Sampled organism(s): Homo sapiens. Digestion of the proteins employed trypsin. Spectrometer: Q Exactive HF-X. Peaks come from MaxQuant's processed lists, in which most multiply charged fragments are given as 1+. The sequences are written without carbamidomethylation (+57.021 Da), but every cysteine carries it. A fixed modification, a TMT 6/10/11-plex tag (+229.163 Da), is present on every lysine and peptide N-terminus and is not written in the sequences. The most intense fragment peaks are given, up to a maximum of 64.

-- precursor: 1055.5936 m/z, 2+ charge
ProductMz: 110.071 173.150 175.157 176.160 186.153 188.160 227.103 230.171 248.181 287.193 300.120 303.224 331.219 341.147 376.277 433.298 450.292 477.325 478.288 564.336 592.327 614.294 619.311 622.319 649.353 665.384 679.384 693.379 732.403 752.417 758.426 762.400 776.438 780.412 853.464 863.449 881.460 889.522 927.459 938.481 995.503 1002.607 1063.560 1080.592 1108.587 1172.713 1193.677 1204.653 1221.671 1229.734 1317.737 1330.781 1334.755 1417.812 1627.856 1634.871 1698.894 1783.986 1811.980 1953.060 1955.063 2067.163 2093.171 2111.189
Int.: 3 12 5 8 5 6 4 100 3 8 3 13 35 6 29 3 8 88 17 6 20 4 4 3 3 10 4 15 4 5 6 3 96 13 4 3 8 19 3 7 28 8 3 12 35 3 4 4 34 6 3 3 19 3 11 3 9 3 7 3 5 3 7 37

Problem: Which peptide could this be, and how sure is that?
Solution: TFNTSTGGLLLPSDTK (99%)

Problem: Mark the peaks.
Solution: 230.171 is cleaved tag, 776.438 is y5+, 477.325 is y2+, 1108.587 is b9+, 331.219 is b1+, 1221.671 is b10+, 376.277 is y1+, 995.503 is b8+, 592.327 is b3+, 889.522 is y6+, 1334.755 is b11+, 478.288 is b2+, 693.379 is b4+, 303.224 is a1+, 780.412 is b5+, 1080.592 is a9+, 665.384 is a4+, 881.460 is b6+, 1002.607 is y7+, 450.292 is a2+, 938.481 is b7+, 564.336 is a3+, 758.426 is y5-H2O+, 1229.734 is y10+, 752.417 is a5+, 853.464 is a6+, 1193.677 is a10+, 679.384 is y4+, 1204.653 is b10-NH3+, 1172.713 is y9+, 863.449 is b6-H2O+, 762.400 is b5-H2O+, 1417.812 is y12+, 1330.781 is y11+, 300.120 is int PSD, 1317.737 is b11-NH3+

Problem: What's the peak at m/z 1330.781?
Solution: m/z 1330.781 is due to y11+, that is, the last 11 residues (TGGLLLPSDTK), charge 1+.